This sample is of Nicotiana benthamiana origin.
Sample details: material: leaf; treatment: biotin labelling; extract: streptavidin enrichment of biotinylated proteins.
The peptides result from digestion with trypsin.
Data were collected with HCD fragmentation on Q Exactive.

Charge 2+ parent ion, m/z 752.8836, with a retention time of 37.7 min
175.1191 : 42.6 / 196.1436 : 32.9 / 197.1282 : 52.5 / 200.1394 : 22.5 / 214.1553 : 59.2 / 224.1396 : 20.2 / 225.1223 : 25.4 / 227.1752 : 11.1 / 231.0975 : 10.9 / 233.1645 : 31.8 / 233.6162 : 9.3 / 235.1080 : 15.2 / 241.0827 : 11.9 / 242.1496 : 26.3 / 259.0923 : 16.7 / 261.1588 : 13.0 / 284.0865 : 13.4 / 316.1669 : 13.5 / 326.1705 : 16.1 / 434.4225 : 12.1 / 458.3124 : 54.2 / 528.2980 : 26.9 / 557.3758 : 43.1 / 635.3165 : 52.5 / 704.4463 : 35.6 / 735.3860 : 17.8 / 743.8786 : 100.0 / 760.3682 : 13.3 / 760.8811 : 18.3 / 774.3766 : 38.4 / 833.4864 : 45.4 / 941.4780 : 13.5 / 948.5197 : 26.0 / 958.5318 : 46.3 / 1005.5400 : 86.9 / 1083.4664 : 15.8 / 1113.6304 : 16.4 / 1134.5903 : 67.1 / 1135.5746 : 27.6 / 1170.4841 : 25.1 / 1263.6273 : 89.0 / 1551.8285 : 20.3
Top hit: QLEEGDEFVGLLR
Assignment confidence: 0.99
PTMs: none | Molecular formula: C66H105N17O23 | Theoretical neutral mass: 1503.7569 Da | Matched intensity: 58% | Bond coverage: 9 of 12 | Order taken from the database: Q1-L2, G10-L12
Annotated peaks:
m/z 175.1191: y1
m/z 214.1553: a2
m/z 224.1396: b2-18
m/z 225.1223: b2-17
m/z 227.1752: LL internal
m/z 231.0975: EE-28 internal
m/z 241.0827: EE-18 internal
m/z 242.1496: b2
m/z 259.0923: EE internal
m/z 458.3124: y4
m/z 557.3758: y5
m/z 704.4463: y6
m/z 743.8786: p-18^2
m/z 833.4864: y7
m/z 948.5197: y8
m/z 1005.5400: y9
m/z 1134.5903: y10
m/z 1263.6273: y11